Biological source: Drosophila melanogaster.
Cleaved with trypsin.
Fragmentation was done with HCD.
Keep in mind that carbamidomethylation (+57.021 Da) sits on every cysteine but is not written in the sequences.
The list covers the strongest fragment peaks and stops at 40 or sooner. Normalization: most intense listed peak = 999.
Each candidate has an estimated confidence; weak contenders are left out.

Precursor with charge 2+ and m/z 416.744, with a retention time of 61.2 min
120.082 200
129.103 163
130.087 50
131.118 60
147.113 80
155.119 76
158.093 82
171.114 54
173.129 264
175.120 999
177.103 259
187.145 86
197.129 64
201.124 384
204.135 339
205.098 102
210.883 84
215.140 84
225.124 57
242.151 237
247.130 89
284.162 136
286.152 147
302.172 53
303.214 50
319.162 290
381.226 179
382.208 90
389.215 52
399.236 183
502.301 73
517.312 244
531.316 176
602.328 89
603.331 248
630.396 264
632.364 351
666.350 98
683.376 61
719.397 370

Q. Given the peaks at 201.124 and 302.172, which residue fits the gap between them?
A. Subtraction gives 101.048, which matches the residue mass of threonine (T) (101.048).

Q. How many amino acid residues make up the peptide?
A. 8 residues.

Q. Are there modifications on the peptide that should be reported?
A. No modification to report.

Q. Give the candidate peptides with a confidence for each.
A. LSTLVDGK (confidence 99%)

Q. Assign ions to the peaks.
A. 147.113 is y1+; 204.135 is y2+; 319.162 is y3+; 531.316 is y5+; 632.364 is y6+; 719.397 is y7+; 201.124 is b2+; 302.172 is b3+; 129.103 is y1-H2O+; 130.087 is y1-NH3+; 284.162 is b3-H2O+; 173.129 is a2+